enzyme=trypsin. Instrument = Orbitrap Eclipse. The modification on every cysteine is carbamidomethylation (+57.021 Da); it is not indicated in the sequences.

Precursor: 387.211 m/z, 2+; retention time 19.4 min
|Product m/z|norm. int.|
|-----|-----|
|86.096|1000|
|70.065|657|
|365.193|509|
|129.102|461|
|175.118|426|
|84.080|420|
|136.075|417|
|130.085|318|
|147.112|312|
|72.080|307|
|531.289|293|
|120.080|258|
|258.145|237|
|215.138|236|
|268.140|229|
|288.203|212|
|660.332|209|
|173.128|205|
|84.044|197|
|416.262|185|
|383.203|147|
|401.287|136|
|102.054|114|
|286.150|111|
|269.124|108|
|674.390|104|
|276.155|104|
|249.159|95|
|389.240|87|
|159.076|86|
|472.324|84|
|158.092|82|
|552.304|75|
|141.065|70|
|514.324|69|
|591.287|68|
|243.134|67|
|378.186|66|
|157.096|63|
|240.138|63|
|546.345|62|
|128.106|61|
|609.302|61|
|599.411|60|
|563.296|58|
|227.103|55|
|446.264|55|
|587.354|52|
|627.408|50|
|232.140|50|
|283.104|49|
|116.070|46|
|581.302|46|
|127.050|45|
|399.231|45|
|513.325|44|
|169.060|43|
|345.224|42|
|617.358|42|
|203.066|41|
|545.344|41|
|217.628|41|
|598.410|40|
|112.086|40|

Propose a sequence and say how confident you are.
- IEDALGR [98%]

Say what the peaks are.
86.096 imm L/I | 175.118 y1 | 531.289 y5 | 215.138 a2 | 660.332 y6 | 84.044 imm E-H2O | 416.262 y4 | 102.054 imm E | 158.092 y1-NH3 | 243.134 b2 | 232.140 y2 | 399.231 y4-NH3 | 345.224 y3 | 112.086 imm R-NH3
Probably mixed in: ERPPEYLEK [z=3] - 147.112 y1 | 276.155 y2 | 286.150 b2 | 383.203 b3 | 389.240 y3 | 552.304 y4 | 609.302 b5